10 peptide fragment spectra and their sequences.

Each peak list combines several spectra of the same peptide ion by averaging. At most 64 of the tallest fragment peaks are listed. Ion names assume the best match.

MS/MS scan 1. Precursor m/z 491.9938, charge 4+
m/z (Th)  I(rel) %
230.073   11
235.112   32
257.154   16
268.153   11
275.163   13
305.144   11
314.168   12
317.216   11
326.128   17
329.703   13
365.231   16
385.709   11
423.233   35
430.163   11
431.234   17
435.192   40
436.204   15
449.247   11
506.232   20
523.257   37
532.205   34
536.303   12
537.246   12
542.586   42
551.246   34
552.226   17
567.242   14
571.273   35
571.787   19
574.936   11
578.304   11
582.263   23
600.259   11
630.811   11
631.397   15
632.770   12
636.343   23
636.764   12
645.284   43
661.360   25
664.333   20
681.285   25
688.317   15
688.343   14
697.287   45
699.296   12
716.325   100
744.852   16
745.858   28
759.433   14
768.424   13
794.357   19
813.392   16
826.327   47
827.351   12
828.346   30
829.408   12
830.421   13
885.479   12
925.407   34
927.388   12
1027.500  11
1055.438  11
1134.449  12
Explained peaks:
y2	275.163
y3	435.192
y4	582.263
y5	697.287
y6	826.327
y7	925.407
y9(2+)	567.242
y11(2+)	688.317
y12(2+)	744.852
y13(2+)	813.392
y13(3+)	542.586
y14(3+)	574.936
y2-H2O	257.154
b8-H2O	885.479
int(IEA)	314.168
int(PHIIEA)	661.360
Sequence: ELPHIIEAHVEDFC(cam)QK
How sure: 0.99
Mods: carbamidomethylation on C14

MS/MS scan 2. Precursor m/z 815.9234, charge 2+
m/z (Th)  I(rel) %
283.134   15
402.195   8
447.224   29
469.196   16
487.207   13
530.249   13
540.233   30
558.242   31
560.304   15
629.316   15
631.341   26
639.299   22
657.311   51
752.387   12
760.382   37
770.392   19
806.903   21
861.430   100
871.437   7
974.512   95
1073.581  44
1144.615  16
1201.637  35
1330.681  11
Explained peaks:
y5	447.224
y6	560.304
y7	631.341
y8	760.382
y9	861.430
y10	974.512
y11	1073.581
y12	1144.615
y13	1201.637
y14	1330.681
b6	487.207
b7	558.242
b8	657.311
b9	770.392
b10	871.437
b4-H2O	283.134
b6-H2O	469.196
b7-H2O	540.233
b8-H2O	639.299
b9-H2O	752.387
a7	530.249
a8	629.316
p-H2O(2+)	806.903
Sequence: GATAEGAVITEALGSAGR
How sure: 0.99
Mods: none

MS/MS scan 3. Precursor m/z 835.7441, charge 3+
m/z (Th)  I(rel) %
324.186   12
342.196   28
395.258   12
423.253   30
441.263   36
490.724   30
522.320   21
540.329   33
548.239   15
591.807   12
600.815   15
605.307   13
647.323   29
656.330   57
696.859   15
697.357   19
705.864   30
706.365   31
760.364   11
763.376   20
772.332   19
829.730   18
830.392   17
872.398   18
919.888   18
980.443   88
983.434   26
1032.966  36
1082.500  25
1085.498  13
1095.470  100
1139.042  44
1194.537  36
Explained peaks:
y5	605.307
y8	980.443
y8(2+)	490.724
y9	1095.470
y9(2+)	548.239
y10	1194.537
y17(2+)	983.434
y18(2+)	1032.966
y19(2+)	1082.500
y20(2+)	1139.042
b3	342.196
b4	441.263
b5	540.329
b12(2+)	656.330
b13(2+)	705.864
b14(2+)	763.376
b3-H2O	324.186
b4-H2O	423.253
b5-H2O	522.320
b12-H2O(2+)	647.323
b13-H2O(2+)	696.859
b13-NH3(2+)	697.357
p-H2O(3+)	829.730
b13(2+)+i	706.365
Sequence: EVLVVKPSGC(cam)NQVDPDYLESEK
How sure: 0.90
Mods: carbamidomethylation on C10

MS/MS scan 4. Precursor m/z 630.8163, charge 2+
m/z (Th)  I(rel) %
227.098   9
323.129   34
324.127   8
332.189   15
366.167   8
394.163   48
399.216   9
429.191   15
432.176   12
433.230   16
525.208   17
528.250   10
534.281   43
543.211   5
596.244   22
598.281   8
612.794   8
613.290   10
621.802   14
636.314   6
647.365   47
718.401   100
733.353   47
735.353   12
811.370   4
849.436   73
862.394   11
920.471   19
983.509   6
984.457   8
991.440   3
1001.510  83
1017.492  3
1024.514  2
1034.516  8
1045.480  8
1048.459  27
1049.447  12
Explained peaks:
y3	332.189
y4	433.230
y5	534.281
y6	647.365
y7	718.401
y8	849.436
y9	920.471
y10	1034.516
b2	227.098
b5	543.211
y10-NH3	1017.492
b3-H2O	323.129
b4-H2O	394.163
b5-H2O	525.208
b6-H2O	596.244
p-H2O(2+)	621.802
b3-H2O+i	324.127
Sequence: EPNAMALTTANK
How sure: 0.99
Mods: none

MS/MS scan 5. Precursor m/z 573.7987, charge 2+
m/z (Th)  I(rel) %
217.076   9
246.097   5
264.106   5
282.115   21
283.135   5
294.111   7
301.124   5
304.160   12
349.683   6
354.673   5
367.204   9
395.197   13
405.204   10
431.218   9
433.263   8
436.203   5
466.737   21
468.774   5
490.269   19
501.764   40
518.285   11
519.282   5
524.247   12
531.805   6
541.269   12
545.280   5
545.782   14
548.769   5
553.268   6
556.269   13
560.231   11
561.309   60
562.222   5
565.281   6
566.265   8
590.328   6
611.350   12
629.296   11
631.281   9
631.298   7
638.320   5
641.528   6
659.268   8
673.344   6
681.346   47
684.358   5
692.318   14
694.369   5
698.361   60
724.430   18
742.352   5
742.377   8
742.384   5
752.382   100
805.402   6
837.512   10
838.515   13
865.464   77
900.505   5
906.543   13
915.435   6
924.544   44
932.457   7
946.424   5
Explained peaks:
y2	304.160
y3	405.204
y4	518.285
y5	681.346
y6	752.382
y7	865.464
y8(2+)	501.764
y9(2+)	545.280
b3	282.115
b4	395.197
b6	629.296
b7	742.377
b3-H2O	264.106
a4	367.204
p-NH3(2+)	565.281
y4+i	519.282
Sequence: GSHLAYITER
How sure: 0.99
Mods: none

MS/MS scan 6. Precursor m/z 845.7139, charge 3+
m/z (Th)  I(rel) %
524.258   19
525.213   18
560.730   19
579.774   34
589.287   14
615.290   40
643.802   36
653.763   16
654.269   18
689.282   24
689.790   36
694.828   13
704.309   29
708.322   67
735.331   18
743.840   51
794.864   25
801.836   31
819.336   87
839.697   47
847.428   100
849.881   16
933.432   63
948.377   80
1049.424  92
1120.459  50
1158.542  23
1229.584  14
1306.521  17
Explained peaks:
y5	589.287
y6	704.309
y7	819.336
y8	948.377
y9	1049.424
y9(2+)	525.213
y10	1120.459
y10(2+)	560.730
y12	1306.521
y12(2+)	653.763
y13(2+)	689.282
y15(2+)	801.836
b8	933.432
b10	1158.542
b10(2+)	579.774
b11	1229.584
b11(2+)	615.290
b12(2+)	643.802
b13(2+)	708.322
b14(2+)	743.840
b14-NH3(2+)	735.331
b16-H2O(2+)	849.881
p-H2O(3+)	839.697
y12(2+)+i	654.269
y13(2+)+i	689.790
Sequence: FLYLHDGSPQAGEATEDDEDIGR
How sure: 0.90
Mods: none

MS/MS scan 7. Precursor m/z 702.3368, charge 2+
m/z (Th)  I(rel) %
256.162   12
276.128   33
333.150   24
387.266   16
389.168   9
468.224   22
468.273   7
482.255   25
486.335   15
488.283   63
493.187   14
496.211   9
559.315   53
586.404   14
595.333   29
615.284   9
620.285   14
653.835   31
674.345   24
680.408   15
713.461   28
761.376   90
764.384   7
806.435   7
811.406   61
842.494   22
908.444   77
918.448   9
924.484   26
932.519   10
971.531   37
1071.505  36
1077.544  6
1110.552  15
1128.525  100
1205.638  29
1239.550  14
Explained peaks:
y4	488.283
y5	559.315
y6	674.345
y7	761.376
y8	908.444
y9	1071.505
y10	1128.525
b2	276.128
b3	333.150
b4	496.211
y11-NH3(2+)	620.285
a4	468.224
Sequence: FQGYFSDAPLMK
How sure: 0.99
Mods: none

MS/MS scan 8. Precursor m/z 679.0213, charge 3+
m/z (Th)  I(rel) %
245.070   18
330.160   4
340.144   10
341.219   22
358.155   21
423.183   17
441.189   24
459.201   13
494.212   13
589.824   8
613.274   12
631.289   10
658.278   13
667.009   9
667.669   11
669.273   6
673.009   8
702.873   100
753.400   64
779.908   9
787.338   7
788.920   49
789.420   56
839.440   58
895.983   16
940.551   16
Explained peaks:
y3	341.219
y8	940.551
y10(2+)	589.824
y12(2+)	702.873
y13(2+)	753.400
y14(2+)	788.920
y15(2+)	839.440
y16(2+)	895.983
b2	245.070
b3	358.155
b4	459.201
b6	631.289
y14-H2O(2+)	779.908
b3-H2O	340.144
b4-H2O	441.189
b6-H2O	613.274
a3	330.160
p-H2O(3+)	673.009
y14(2+)+i	789.420
Sequence: EDLTATPETHPINFKPPK
How sure: 0.90
Mods: none

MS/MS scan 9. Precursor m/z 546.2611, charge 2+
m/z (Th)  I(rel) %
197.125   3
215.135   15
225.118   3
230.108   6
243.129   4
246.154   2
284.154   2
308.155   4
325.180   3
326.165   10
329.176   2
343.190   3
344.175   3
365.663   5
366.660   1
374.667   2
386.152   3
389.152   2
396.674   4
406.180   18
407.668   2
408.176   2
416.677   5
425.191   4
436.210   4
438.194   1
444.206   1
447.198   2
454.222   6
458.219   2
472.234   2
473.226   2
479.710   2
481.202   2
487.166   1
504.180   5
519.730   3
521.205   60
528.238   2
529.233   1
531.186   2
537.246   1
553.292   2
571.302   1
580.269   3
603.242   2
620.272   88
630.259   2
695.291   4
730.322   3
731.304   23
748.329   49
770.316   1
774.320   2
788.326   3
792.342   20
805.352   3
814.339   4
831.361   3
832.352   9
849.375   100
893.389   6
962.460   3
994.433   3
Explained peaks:
y2	246.154
y3	406.180
y4	521.205
y5	620.272
y6	748.329
y6(2+)	374.667
y7	849.375
y7(2+)	425.191
y8	962.460
b2	243.129
b3	344.175
b4	472.234
b5	571.302
y3-NH3	389.152
y4-NH3	504.180
y5-NH3	603.242
y6-H2O	730.322
y6-NH3	731.304
y6-H2O(2+)	365.663
y7-H2O	831.361
y7-NH3	832.352
y7-NH3(2+)	416.677
y8-NH3(2+)	473.226
b2-H2O	225.118
b3-H2O	326.165
b4-H2O	454.222
b5-H2O	553.292
a2	215.135
p-H2O(2+)	537.246
int(TQ)	230.108
int(ITQ-H2O)	325.180
int(TQV)	329.176
int(ITQ)	343.190
int(TQVD)	444.206
Sequence: EITQVDC(cam)AR
How sure: 0.99
Mods: carbamidomethylation on C7

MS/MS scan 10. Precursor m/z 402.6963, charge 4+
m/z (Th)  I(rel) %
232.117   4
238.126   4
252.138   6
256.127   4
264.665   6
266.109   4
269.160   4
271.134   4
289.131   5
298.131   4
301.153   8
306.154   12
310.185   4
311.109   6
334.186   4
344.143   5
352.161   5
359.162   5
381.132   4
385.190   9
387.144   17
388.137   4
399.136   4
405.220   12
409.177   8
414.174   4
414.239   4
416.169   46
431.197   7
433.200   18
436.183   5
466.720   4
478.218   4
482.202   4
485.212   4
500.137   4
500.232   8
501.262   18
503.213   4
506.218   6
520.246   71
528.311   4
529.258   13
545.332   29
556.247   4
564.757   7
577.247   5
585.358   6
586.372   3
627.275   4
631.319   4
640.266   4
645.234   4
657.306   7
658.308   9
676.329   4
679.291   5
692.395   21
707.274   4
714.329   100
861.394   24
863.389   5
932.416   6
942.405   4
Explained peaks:
y2	306.154
y3	405.220
y4	520.246
y5	657.306
y6	714.329
y7	861.394
y7(2+)	431.197
y8	932.416
y8(2+)	466.720
b3	301.153
b4	416.169
b5	529.258
b6	676.329
y2-NH3	289.131
y4-NH3	503.213
y5-NH3	640.266
b4-NH3	399.136
b5-H2O(2+)	256.127
b6-H2O	658.308
a5	501.262
int(DDI)	344.143
int(HDV)	352.161
int(GHDV)	409.177
Sequence: GKDDIFAFGHDVMR
How sure: 0.99
Mods: none

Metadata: The origin of the sample is Zea mays. How were the ions fragmented? By CID.